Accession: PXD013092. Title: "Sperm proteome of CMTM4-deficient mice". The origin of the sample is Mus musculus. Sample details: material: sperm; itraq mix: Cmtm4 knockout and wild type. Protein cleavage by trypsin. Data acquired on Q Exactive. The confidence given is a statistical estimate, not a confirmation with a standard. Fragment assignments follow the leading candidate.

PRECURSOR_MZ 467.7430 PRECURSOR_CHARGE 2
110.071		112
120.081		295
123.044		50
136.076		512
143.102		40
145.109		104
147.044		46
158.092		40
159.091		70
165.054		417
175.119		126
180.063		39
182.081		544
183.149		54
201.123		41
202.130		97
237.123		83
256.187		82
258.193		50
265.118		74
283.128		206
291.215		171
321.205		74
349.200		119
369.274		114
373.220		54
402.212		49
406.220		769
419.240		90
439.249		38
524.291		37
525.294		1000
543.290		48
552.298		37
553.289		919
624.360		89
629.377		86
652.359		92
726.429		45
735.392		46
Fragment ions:
mz,ion
182.081,y_1 +Y
283.128,y_2 +T
202.130,b_1 +(+144.10)-G
349.200,b_2 +F
406.220,b_3 +G
553.289,b_4 +F
652.359,b_5 +V
265.118,y_2-H2O
735.392,b_6-H2O
321.205,a_2
525.294,a_4
624.360,a_5
201.123,internal VT
120.081,Imm-F
136.076,Imm-Y
145.109,intact tag
Candidate sequences:
1. (+144.10)-GFGFVTY (confidence 99%)
PTMs: an iTRAQ 4-plex tag on the N-terminus | Calculated mass: 933.4718 Da | Matched intensity: 72% | Bonds covered: 6 of 6 | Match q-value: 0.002 | Precursor neutral mass: 933.471 Da | Specificity: one end was not made by the enzyme | Order not fixed by the main ion series: none